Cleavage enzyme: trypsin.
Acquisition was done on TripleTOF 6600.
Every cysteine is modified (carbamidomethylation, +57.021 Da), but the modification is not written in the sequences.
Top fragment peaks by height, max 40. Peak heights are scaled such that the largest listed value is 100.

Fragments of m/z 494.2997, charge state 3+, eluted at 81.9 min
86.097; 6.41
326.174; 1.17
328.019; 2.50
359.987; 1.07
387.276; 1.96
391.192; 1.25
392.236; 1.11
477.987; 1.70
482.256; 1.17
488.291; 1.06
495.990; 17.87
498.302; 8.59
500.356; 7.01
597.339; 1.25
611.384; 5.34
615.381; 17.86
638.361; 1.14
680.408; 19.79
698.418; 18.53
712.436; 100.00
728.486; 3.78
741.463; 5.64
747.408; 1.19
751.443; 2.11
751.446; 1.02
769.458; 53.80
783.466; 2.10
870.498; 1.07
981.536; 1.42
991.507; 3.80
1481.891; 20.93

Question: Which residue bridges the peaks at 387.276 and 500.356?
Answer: With a residue mass of 113.084, leucine or isoleucine (L/I) matches the gap of 113.080.

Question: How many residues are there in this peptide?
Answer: Length: 13 residues.

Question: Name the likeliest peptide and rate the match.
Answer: RLLDLSAPDIIVR (confidence 0.99)

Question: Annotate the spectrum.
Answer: 86.10 [immonium L/I]; 387.28 [y3+]; 392.24 [y7++]; 488.29 [p-H2O+++]; 498.30 [b4+]; 500.36 [y4+]; 597.34 [y11-H2O++]; 611.38 [b5+]; 615.38 [y5+]; 680.41 [b6-H2O+]; 698.42 [b6+]; 712.44 [y6+]; 741.46 [a7+]; 751.45 [b7-H2O+]; 769.46 [b7+]; 783.47 [y7+]; 870.50 [y8+]; 981.54 [b9+]

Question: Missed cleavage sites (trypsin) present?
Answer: Cleavage was missed after R1, for a total of 1.

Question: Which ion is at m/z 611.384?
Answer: The m/z 611.384 peak is b5+, meaning the first 5 residues (RLLDL), charge 1+.